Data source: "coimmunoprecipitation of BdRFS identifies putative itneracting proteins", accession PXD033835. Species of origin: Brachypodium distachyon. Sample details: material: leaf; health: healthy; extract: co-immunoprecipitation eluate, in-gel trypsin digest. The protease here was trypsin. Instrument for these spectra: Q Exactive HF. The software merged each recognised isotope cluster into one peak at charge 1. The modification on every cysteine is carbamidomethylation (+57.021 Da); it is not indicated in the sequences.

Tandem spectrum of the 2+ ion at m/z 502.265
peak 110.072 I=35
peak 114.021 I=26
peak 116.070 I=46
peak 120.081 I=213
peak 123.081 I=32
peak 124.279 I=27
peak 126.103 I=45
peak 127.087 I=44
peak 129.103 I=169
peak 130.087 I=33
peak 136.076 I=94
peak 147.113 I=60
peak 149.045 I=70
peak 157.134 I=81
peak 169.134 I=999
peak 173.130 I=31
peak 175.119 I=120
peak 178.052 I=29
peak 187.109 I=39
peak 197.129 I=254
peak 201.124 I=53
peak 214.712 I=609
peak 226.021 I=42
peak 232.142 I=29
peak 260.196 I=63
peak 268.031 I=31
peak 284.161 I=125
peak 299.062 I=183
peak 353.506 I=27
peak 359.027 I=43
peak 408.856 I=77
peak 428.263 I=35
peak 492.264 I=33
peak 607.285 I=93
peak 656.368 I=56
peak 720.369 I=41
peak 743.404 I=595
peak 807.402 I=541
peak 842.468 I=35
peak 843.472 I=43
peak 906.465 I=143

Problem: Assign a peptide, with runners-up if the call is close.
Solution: PVSLDM[Oxidation]LGR
Confidence: 99%

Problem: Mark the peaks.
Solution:
169.134,a2
743.404,y7-CH4SO
807.402,y7
197.129,b2
906.465,y8
284.161,b3
175.119,y1
607.285,y5
201.124,int. SL
720.369,y6
187.109,int. VS
842.468,y8-CH4SO
428.263,y4-CH4SO
492.264,y4
173.130,int. SL-CO
232.142,y2

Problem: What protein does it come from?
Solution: Vacuolar proton pump subunit B (LOC100844274, I1HQW0), residues 96 to 104; it is shared, with other genes numbering 2.

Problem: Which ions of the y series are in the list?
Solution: y1, y2, y4, y5, y6, y7 and y8.

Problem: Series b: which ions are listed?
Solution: b2 and b3.